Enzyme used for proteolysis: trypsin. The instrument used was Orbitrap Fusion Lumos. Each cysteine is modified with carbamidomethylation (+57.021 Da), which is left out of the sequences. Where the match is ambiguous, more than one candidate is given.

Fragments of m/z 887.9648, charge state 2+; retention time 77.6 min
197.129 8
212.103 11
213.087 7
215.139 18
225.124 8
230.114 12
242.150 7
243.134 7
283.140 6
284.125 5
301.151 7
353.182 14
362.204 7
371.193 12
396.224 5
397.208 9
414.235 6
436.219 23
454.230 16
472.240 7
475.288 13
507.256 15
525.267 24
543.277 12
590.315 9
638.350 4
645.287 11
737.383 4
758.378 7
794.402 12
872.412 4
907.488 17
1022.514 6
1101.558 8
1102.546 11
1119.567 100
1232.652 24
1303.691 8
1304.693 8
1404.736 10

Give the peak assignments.
362.204,y3+ +NTK
475.288,y4+ +L
590.315,y5+ +D
737.383,y6+ +F
794.402,y7+ +G
907.488,y8+ +L
1022.514,y9+ +D
1119.567,y10+ +P
1232.652,y11+ +L
1303.691,y12+ +A
1404.736,y13+ +T
243.134,b2+ +EI
371.193,b3+ +Q
472.240,b4+ +T
543.277,b5+ +A
1101.558,y10-H2O+
1102.546,y10-NH3+
225.124,b2-H2O+
353.182,b3-H2O+
454.230,b4-H2O+
525.267,b5-H2O+
638.350,b6-H2O+
215.139,a2+
212.103,int QT-H2O
213.087,int PD
230.114,int QT
242.150,int IQ
283.140,int QTA-H2O
301.151,int QTA
397.208,int ALPD
414.235,int IQTA
645.287,int PDLGFD
1304.693,y12+ 13C

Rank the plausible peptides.
1. EIQTALPDLGFDLNTK 0.99

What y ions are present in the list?
y3, y4, y5, y6, y7, y8, y9, y10, y11, y12 and y13.

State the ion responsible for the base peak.
The ion observed at m/z 1119.567 is y10+. It represents the last 10 residues (PDLGFDLNTK), charge 1+.